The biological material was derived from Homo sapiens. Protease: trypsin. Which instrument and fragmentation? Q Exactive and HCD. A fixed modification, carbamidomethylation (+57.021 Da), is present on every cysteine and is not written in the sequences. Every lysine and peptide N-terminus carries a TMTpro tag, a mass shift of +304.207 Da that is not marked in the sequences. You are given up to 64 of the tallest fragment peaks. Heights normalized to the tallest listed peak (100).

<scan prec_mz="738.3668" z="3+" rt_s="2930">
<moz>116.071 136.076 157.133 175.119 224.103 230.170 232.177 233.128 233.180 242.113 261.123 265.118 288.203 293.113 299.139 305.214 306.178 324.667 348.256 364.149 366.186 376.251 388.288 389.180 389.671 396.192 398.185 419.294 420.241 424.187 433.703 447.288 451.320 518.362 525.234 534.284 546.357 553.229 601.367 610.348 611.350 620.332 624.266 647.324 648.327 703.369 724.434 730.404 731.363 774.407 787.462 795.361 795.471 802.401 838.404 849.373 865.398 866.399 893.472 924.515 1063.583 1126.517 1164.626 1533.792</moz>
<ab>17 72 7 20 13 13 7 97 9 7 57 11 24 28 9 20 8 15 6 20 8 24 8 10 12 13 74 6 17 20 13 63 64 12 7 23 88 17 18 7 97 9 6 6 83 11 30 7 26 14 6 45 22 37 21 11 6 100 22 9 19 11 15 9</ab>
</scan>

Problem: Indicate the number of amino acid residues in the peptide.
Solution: It contains 13 residues.

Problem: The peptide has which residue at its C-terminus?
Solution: K (lysine).

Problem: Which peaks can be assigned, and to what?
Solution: 866.399 b5 | 611.350 y2 | 648.327 b3 | 136.076 imm Y | 451.320 y1 | 795.361 b4 | 802.401 b5-CH4SO | 724.434 y3 | 731.363 b4-CH4SO | 534.284 b2 | 795.471 y4 | 838.404 a5 | 364.149 YEA internal | 305.214 tag ion | 424.187 PYY internal | 420.241 b1 | 553.229 PYYE internal | 1126.517 b7 | 849.373 b5-NH3 | 620.332 a3 | 924.515 y5 | 306.178 y2^2+ | 624.266 PYYEA internal

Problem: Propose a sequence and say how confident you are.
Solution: DNNM(+15.99)APYYEALCK
Probability: 0.99